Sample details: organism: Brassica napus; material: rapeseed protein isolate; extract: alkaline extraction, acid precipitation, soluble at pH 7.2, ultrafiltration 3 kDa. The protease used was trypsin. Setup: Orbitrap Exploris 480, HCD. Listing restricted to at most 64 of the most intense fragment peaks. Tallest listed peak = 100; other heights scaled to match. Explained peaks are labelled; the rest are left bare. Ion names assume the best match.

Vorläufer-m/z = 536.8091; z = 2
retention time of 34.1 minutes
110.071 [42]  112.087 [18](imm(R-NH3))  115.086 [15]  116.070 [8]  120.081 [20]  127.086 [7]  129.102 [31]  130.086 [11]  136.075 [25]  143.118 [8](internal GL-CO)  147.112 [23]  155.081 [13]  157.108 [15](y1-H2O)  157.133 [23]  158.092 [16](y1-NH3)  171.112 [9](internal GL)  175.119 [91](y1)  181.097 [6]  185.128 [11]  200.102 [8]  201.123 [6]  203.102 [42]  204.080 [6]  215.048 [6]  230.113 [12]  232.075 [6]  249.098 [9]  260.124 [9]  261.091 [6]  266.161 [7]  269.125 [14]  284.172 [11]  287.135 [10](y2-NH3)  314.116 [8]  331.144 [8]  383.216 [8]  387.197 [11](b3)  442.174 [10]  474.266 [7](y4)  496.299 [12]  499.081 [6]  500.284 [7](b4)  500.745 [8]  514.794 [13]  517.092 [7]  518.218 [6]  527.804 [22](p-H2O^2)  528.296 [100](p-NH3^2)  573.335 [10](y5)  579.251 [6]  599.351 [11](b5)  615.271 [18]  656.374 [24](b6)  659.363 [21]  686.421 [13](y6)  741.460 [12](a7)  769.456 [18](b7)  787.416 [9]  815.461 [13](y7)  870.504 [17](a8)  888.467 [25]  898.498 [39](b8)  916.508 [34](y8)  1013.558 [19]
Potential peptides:
- RTEIVGLER, firm, 99%
Mods: none
Calculated monoisotopic mass: 1071.6037 Da
Mass error: -0.0 ppm
Cleavages seen: 8 of 8
From protein: BnaAnng05720D protein (BnaAnng05720D, A0A078HPD4)
Protein positions: 207-215
Organism: Brassica napus
Precursor neutral mass: 1071.604 Da
Residues whose order the peaks leave open: none